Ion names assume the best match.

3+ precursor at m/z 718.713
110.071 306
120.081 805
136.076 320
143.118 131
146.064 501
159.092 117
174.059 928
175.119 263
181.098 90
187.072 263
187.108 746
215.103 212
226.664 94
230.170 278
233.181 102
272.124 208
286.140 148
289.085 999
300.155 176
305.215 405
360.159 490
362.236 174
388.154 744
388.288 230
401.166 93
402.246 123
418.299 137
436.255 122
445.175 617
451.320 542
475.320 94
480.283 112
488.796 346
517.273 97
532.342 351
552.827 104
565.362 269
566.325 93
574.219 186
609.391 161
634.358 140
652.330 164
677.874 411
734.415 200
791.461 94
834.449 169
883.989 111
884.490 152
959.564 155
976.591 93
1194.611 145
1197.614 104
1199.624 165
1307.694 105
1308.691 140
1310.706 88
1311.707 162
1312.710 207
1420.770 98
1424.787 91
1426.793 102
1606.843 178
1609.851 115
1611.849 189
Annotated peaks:
451.320,y1 +K[TMTpro]
609.391,y3 +GT
976.591,y6 +PNR
488.796,y6++
552.827,y7++ +Q
634.358,y8++ +Y
677.874,y9++ +S
734.415,y10++ +L
883.989,y13++ +GEL
174.059,b1 +[Acetyl]-M
289.085,b2 +D
388.154,b3 +V
445.175,b4 +G
574.219,b5 +E
959.564,y6-NH3
480.283,y6-NH3++
146.064,a1
360.159,a3
187.072,int(GE)
187.108,int(DV-CO)
215.103,int(DV)
272.124,int(DVG)
286.140,int(VGE)
300.155,int(GEL)
401.166,int(DVGE)
136.076,immonium Y
305.215,whole tag
884.490,y13++ 13C
Rank 1: [Acetyl]-MDVGELLSYQPNRGTK[TMTpro]
How sure: near certain, 99%
Modified residues: acetylation on the N-terminus and a TMTpro tag on K16
Molecular formula: C87[13C]7H153N23[15N]2O30S
Calculated mass: 2153.1111 Da
Explained intensity: 61%
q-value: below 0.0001
Protein's organism: Homo sapiens
Neutral mass: 2153.117 Da

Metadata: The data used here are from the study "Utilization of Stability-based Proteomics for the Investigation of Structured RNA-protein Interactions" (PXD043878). Sample species: Homo sapiens. Cleavage enzyme: trypsin. The measurements used Orbitrap Exploris 480 as the mass spectrometer and HCD for fragmentation.